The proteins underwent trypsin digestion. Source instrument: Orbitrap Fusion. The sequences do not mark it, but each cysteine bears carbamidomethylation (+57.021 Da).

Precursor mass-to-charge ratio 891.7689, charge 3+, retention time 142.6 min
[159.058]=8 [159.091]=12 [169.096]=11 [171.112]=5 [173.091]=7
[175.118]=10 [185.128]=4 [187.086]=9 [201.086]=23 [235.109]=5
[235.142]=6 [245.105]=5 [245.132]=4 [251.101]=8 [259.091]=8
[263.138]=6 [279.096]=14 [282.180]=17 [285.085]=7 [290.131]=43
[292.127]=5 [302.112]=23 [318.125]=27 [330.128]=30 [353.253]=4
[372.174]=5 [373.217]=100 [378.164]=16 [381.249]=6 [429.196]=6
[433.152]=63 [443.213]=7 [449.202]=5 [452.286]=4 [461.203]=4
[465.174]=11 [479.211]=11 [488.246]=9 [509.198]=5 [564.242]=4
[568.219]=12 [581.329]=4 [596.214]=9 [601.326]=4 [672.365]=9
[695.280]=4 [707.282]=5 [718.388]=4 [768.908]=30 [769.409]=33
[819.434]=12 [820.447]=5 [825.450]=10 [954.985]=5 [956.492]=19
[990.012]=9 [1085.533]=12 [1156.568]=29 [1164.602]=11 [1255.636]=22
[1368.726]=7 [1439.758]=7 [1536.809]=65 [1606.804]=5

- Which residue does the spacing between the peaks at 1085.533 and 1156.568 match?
  Here the gap is 71.035, a match for alanine (A) with its residue mass of 71.037.

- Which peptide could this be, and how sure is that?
  MWDYVAEELPALVAEHFAIDPTR
Match confidence: 99%

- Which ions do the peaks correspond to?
  159.091 [immonium W] | 169.096 [int(PA)] | 171.112 [int(VA)] | 173.091 [int(AE-CO)] | 175.118 [y1] | 185.128 [int(AL)] | 201.086 [int(AE)] | 235.142 [int(YV-CO)] | 251.101 [int(DY-CO)] | 259.091 [int(EE)] | 263.138 [int(YV)] | 279.096 [int(DY)] | 282.180 [int(LPA)] | 290.131 [a2] | 302.112 [int(WD)] | 318.125 [b2] | 330.128 [int(AEE)] | 372.174 [int(EEL)] | 373.217 [y3] | 378.164 [int(DYV)] | 381.249 [int(PALV)] | 429.196 [int(VAEE)] | 433.152 [b3] | 443.213 [int(AEEL)] | 449.202 [int(DYVA)] | 452.286 [int(PALVA)] | 465.174 [int(WDY)] | 488.246 [y4] | 564.242 [int(WDYV)] | 568.219 [a4] | 581.329 [int(PALVAE)] | 596.214 [b4] | 601.326 [y5] | 672.365 [y6] | 695.280 [b5] | 768.908 [y14^2+] | 769.409 [y14^2+ iso1] | 819.434 [y7] | 825.450 [y15^2+] | 956.492 [y8] | 990.012 [y18^2+] | 1085.533 [y9] | 1156.568 [y10] | 1255.636 [y11] | 1368.726 [y12] | 1439.758 [y13] | 1536.809 [y14]